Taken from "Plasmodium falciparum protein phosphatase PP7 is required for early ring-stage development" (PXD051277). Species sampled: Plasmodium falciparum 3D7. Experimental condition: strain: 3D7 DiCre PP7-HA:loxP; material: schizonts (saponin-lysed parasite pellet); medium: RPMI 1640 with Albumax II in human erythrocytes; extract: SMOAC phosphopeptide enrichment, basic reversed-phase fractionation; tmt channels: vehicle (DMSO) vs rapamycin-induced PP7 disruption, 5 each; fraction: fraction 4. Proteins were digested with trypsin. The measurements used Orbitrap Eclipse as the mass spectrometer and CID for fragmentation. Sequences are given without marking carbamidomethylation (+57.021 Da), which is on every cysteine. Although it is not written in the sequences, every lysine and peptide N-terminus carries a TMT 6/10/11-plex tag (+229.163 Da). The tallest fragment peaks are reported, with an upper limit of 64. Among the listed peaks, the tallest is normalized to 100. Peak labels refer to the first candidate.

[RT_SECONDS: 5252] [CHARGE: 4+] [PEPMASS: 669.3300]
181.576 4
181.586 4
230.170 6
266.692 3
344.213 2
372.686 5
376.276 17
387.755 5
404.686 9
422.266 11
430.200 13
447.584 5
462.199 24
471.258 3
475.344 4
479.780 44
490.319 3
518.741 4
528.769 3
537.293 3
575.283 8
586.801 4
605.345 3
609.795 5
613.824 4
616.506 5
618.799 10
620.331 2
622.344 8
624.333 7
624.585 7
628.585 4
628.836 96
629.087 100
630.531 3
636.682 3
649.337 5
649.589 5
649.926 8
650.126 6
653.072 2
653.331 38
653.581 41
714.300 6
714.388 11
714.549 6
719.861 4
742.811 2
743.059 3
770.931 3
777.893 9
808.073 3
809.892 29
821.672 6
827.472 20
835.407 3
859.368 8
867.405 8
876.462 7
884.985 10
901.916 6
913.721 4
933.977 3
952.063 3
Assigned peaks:
mz,ion
376.276,y1
266.692,y2^2
387.755,y4^2
471.258,y5^2
528.769,y6^2
719.861,y10^2
876.462,y13^2
933.977,y14^2
404.686,b4^2
462.199,b5^2
518.741,b6^2
575.283,b7^2
618.799,b8^2
809.892,b12^2
867.405,b13^2
422.266,y5-H3PO4^2
479.780,y6-H3PO4^2
537.293,y7-H3PO4^2
622.344,y9-H3PO4^2
714.388,y11-H3PO4^2
770.931,y12-H3PO4^2
827.472,y13-H3PO4^2
884.985,y14-H3PO4^2
609.795,b8-H2O^2
901.916,b14-H3PO4^2
653.331,p-CH4SO^4
230.170,tag ion
653.581,p-CH4SO^4 iso1
Matches: {"RM(ox)CDDLLSPGIDDS(ph)IERK": "very strong, 99%"}
Modified residues: oxidation on M2 and phosphorylation on S14
Chemical formula: C102[13C]8H187N28[15N]2O40PS2
Calculated mass: 2673.2909 Da
Precursor error: -0.0 ppm
Share of listed intensity explained: 49%
Bonds covered: 10 of 17
Protein: Uncharacterized protein (PF3D7_0825000, C0H4X7)
Residues: 943-960
Taxon: Plasmodium falciparum